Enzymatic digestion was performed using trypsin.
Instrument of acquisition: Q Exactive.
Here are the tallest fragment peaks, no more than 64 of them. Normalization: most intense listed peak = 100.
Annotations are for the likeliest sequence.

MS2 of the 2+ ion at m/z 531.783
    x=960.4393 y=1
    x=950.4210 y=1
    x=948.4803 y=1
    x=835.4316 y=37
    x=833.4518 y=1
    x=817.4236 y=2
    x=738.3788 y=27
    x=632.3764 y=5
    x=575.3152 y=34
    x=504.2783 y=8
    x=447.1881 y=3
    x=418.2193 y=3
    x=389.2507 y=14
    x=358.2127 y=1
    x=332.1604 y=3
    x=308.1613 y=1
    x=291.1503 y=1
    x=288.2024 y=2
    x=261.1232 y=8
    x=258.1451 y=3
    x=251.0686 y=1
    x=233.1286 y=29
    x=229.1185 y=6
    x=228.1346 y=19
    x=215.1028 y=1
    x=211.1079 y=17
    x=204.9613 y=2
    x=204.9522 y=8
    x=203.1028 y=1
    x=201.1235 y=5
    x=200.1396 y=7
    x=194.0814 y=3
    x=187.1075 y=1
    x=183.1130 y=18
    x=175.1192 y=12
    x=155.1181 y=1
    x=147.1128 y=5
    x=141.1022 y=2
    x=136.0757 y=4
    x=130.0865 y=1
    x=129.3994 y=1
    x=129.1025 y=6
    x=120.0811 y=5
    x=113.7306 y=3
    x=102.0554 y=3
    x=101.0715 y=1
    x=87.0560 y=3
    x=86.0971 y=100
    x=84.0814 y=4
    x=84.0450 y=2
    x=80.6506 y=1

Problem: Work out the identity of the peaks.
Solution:
y1	175.1192
y2	288.2024
y3	389.2507
y4	504.2783
y5	575.3152
y6	738.3788
y7	835.4316
y7++	418.2193
b2	228.1346
y7-H2O	817.4236
b2-NH3	211.1079
b3-NH3	308.1613
a2	200.1396
PY-CO internal	233.1286
PY internal	261.1232
PYA internal	332.1604
PYAD internal	447.1881
immonium L/I	86.0971
immonium N	87.0560
immonium Y	136.0757

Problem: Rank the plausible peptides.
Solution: LNPYADTLR (confidence 0.99)

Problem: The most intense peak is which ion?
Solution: The ion immonium L/I accounts for m/z 86.0971: the immonium ion of leucine or isoleucine.